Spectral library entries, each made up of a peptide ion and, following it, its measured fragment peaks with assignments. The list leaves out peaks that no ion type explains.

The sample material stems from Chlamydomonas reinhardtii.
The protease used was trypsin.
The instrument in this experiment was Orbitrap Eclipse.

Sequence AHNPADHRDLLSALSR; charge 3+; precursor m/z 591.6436
158.0925|19 y1-17
175.1190|59 y1
181.1084|136 a2
209.1033|999 b2
245.1246|17 y2-17
305.1356|87 b3-18
306.1198|36 b3-17
323.1464|318 b3
398.1667|39 int(NPAD)
533.3050|37 y5
575.3257|19 y10-18^2
575.8259|19 y10-17^2
584.3333|700 y10^2
606.2630|197 b6
646.3895|18 y6
725.8911|217 y13^2
759.4718|24 y7
782.9120|135 y14^2
874.4979|27 y8
Confidence: 0.99

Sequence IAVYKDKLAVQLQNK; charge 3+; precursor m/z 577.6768
157.1334|501 a2
185.1282|999 b2
244.1294|128 y2-17
284.1969|211 b3
292.1652|181 int(YK)
372.1879|209 y3-17
389.2137|265 y3
409.7420|199 b7^2
457.2796|165 y8^2
483.2801|267 y12^3
502.2983|373 y4
516.3033|652 y13^3
539.9822|612 y14^3
613.3297|207 y5-17
630.3575|452 y5
642.8845|428 y11^2
724.4155|593 y12^2
729.4259|346 y6
773.9506|968 y13^2
800.4612|461 y7
809.4690|674 y14^2
818.4754|360 b7
913.5477|225 y8
1002.5933|171 b9
Confidence: 0.99

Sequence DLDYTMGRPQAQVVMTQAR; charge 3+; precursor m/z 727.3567
175.1188|44 y1
201.1232|567 a2
229.1181|227 b2
326.1341|39 b3-18
344.1449|416 b3
475.2620|93 y4
479.2134|49 a4
507.2090|39 b4
590.2454|58 b5-18
606.3027|156 y5
614.8275|126 y11^2
679.8102|38 b12-18^2
688.8180|78 b12^2
689.3192|81 b12^2+i
692.8784|67 y12^2
705.3710|206 y6
721.3537|51 precursor-18^3
721.3881|588 y13^2
739.2920|45 b6
786.9081|642 y14^2
804.4394|99 y7
837.4318|803 y15^2
837.9330|999 y15^2+i
918.9633|357 y16^2
932.4982|43 y8
952.4197|118 b8
967.4715|71 y17-18^2
967.9720|91 y17-18^2+i
976.4769|404 y17^2
976.9782|639 y17^2+i
1228.6484|64 y11
Confidence: 0.99

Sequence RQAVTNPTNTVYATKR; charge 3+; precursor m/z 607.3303
171.1129|124 int(AV)
175.1191|81 y1
303.2139|55 y2
434.7345|121 b8^2
455.2709|72 b4
475.2984|95 y4
533.2756|244 b10-18^2
542.2808|187 b10^2
556.3215|147 b5
575.8159|146 y10^2
582.8104|137 b11-18^2
601.3274|378 precursor-18^3
638.3622|687 y5
642.3701|82 a6
670.3632|999 b6
737.4305|231 y6
838.4776|258 y7
868.4644|93 b8
952.5213|509 y8
982.5052|68 b9
1083.5573|90 b10
Confidence: 0.99